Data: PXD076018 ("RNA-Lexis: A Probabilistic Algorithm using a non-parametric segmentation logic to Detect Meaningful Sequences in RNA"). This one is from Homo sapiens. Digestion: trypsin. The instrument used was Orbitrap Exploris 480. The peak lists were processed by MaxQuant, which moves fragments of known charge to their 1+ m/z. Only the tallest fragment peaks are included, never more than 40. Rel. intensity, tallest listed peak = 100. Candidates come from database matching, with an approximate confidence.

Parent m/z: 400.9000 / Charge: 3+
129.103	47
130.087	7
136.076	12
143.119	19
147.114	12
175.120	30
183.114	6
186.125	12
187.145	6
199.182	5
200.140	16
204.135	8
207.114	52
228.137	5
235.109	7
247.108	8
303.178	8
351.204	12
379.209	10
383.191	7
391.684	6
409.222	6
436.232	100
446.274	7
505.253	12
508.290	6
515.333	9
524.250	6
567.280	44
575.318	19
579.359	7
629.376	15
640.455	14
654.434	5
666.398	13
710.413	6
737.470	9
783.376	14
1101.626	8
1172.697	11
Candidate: GKVKVGVN(-nh3)GFGR
Confidence in the match: unlikely, 35%
Not ruled out: none found
Matched peaks: y1 (175.12) | y3 (379.21) | y4 (436.23) | y10^2 (508.29) | b2 (186.13)